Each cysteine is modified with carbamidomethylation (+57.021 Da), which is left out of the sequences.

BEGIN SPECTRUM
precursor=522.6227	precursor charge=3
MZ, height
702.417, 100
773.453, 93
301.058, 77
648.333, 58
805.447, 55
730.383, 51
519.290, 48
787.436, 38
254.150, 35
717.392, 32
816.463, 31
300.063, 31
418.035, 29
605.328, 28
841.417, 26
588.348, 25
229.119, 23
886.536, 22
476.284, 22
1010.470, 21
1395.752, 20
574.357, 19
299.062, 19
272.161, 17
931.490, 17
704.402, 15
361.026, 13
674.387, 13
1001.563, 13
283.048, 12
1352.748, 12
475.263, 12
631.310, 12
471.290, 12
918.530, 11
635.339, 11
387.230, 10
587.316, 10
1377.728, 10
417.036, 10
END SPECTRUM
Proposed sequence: GIYKLETLEGSK(+43.01)GK [long shot]; GIYKLETIEGSK(+43.01)GK [long shot]; GIYKLETLEGSKGK(+43.01) [long shot]
Peak assignments, assuming the first:
* 519.29 = y5
* 587.32 = b11-H2O++
* 631.31 = y6-NH3
* 648.33 = y6
* 704.40 = b6
* 787.44 = b7-H2O
* 805.45 = b7
* 918.53 = b8
* 1395.75 = y12

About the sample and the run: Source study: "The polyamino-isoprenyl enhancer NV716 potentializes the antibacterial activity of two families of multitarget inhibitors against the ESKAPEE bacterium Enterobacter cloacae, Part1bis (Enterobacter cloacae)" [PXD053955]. In terms of species, the sample is from Enterobacter cloacae. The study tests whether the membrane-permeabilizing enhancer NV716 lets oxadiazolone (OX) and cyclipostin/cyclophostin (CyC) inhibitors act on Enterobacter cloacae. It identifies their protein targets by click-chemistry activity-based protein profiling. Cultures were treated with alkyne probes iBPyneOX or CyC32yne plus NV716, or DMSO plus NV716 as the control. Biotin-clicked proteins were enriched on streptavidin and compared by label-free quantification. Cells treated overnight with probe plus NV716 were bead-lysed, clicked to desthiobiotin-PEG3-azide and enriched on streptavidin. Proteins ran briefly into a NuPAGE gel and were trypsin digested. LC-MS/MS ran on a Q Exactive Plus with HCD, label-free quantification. Digestion: trypsin. MS used: Q Exactive Plus. Fragment peaks have been charge-reduced to 1+ wherever their charge could be determined.